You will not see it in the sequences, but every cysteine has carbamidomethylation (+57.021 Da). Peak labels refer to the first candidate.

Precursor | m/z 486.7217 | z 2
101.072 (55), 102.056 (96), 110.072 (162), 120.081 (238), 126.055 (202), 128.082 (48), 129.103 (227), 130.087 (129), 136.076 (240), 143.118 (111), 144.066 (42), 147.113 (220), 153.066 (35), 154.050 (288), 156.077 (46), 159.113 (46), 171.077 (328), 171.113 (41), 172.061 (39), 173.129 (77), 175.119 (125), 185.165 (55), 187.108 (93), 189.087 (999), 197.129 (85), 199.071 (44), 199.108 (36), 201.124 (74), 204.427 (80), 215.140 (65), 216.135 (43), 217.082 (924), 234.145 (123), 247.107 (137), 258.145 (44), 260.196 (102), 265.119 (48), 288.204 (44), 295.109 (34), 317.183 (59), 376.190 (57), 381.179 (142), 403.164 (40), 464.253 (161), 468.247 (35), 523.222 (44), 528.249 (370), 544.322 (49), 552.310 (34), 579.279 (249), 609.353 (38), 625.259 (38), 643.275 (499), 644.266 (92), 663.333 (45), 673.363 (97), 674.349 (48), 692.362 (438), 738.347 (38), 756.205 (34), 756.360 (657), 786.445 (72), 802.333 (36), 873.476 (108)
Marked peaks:
102.06 immonium E
120.08 immonium F
129.10 y1-H2O
130.09 y1-NH3
147.11 y1
189.09 a2
199.07 b2-H2O
216.14 y2-H2O
217.08 b2
234.15 y2
295.11 internal FM(+15.99)
317.18 y3-CH4SO
376.19 internal LDF
381.18 y3
464.25 y4-CH4SO
523.22 internal LDFM(+15.99)
528.25 y4
579.28 y5-CH4SO
625.26 y5-H2O
643.28 y5
692.36 y6-CH4SO
738.35 y6-H2O
756.36 y6
Peptide call: SELDFM(+15.99)SK
Conf.: 0.99
Other contenders: none close
Modifications: oxidation on M6
Calculated monoisotopic mass: 971.4270 Da
Intensity explained: 63%
Cleavages seen: 6 of 7
Source protein: Titin (TTN, Q8WZ42)
Taxon: Homo sapiens
Observed mass: 971.429 Da
Order not shown by the fragments: S1-E2

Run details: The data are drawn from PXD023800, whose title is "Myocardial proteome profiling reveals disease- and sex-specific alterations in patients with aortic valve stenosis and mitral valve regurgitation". Organism(s): Homo sapiens. Recorded for this sample: run type: pooled QC; method: Q Exactive HF-X, label-free data-dependent acquisition, unfractionated. Protease used: trypsin. Fragmentation by HCD.